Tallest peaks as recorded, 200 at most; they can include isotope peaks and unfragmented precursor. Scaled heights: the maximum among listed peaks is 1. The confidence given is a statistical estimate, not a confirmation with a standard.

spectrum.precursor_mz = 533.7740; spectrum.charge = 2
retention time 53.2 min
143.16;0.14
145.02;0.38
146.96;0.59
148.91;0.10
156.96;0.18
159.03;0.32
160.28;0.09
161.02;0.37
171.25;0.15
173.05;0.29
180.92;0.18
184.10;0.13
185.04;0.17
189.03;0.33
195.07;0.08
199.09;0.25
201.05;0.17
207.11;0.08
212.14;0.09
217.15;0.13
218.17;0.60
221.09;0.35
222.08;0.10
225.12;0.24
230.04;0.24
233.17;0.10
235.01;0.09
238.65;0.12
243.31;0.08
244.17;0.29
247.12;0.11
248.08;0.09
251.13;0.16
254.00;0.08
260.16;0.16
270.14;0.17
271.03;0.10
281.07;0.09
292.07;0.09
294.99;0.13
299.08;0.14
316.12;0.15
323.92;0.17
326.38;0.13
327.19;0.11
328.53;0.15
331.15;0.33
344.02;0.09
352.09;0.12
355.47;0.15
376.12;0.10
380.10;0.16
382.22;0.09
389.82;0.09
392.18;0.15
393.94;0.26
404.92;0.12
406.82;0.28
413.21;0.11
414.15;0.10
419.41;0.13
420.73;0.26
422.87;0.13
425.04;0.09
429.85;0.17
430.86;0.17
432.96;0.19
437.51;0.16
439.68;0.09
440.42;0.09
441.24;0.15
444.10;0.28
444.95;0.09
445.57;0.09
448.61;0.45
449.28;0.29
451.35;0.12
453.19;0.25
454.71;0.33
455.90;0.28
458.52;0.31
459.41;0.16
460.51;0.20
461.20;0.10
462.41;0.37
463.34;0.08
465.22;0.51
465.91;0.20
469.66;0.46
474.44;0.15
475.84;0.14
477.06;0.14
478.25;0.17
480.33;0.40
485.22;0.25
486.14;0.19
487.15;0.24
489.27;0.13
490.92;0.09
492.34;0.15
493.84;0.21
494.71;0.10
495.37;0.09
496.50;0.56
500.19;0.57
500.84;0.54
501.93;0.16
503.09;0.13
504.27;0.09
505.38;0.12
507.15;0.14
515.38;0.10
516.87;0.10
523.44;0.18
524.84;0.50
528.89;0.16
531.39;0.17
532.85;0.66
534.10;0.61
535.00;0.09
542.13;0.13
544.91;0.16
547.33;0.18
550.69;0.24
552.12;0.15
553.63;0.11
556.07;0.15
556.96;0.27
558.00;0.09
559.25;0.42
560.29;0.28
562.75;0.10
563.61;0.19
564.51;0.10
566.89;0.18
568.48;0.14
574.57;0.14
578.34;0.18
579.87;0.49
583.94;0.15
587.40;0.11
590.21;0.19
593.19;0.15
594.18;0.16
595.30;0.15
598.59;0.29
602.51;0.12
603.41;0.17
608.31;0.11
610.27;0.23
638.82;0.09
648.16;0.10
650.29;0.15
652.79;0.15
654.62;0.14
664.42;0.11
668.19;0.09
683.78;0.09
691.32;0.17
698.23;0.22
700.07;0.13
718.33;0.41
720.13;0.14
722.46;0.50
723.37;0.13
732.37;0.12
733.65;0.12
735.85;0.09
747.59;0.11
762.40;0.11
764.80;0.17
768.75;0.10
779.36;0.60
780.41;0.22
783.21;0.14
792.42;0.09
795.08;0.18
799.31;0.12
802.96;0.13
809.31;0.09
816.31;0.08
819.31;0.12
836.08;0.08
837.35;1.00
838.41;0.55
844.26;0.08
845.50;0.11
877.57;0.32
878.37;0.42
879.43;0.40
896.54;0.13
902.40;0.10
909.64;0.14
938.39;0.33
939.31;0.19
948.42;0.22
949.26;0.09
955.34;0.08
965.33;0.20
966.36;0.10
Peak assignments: 146.96 y1+ | 650.29 y5+ | 779.36 y6+ | 878.37 y7+ | 965.33 y8+ | 189.03 b2+ | 161.02 a2+ | 260.16 y2+ or a3+ | 524.84 precursor-H2O++ | 780.41 y6+ isotope | 966.36 y8+ isotope
Interpretation: TSVENEFLK
Conf.: probable, 90%
Modified residues: none
Molecular formula: C47H75N11O17
Calculated monoisotopic mass: 1065.5342 Da
Error: -0.7 ppm
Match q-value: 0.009
From protein: Copper amine oxidase domain protein (HMPREF0389_01545, D6GTV6)
Organism: Filifactor alocis
Observed mass: 1065.533 Da
Stretches of unproven order: N5-L8

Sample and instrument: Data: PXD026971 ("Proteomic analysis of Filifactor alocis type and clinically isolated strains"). This sample is of Filifactor alocis origin. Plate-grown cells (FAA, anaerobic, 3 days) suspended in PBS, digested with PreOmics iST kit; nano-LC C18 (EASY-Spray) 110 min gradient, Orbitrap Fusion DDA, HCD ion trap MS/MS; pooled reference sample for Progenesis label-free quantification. Sample conditions: material: cells; medium: fastidious anaerobe agar; time: 3 days; extract: tryptic digest (PreOmics iST). Protein digestion was performed with trypsin. Instrument: Orbitrap Fusion (fragmentation by HCD). MS2 resolution: low (0.5 m/z tolerance).